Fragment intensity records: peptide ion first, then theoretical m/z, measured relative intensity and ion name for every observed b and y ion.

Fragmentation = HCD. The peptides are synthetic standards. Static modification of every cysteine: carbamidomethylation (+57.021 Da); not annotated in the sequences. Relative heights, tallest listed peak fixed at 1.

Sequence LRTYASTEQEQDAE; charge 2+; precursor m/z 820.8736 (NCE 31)
148.060:0.57 y1
219.098:0.38 y2
270.192:0.13 b2
334.124:0.11 y3
371.240:0.08 b3
462.183:0.15 y4
525.764:0.10 b9^2+
534.303:0.28 b4
590.286:0.21 b10^2+
605.341:0.67 b5
692.373:0.37 b6
711.828:0.25 b12^2+
719.284:0.08 y6
793.420:0.46 b7
922.463:1.00 b8
1050.521:0.91 b9
1179.564:0.73 b10
1307.623:0.40 b11
1422.650:0.31 b12

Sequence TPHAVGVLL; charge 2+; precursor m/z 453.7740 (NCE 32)
132.102:0.93 y1
199.108:0.03 b2
245.186:0.48 y2
331.685:0.03 b7^2+
336.167:0.18 b3
407.204:0.26 b4
506.272:0.20 b5
563.294:0.59 b6
662.362:1.00 b7
775.446:0.16 b8

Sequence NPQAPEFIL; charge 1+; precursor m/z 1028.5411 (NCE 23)
212.103:0.02 b2
340.162:0.11 b3
392.254:0.02 y3
411.199:0.58 b4
508.251:0.02 b5
618.350:1.00 y5
637.294:0.09 b6
689.387:0.27 y6
784.362:0.35 b7
817.445:0.14 y7
897.446:0.76 b8
914.498:0.24 y8

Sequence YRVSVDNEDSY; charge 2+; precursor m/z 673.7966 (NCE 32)
182.081:1.00 y1
269.113:0.58 y2
320.172:0.19 b2
417.709:0.03 b7^2+
419.240:0.08 b3
482.230:0.06 b8^2+
506.272:0.20 b4
539.744:0.02 b9^2+
583.260:0.02 b10^2+
605.341:0.38 b5
720.367:0.90 b6
834.410:0.52 b7
963.453:0.38 b8
1078.480:0.94 b9
1165.512:0.15 b10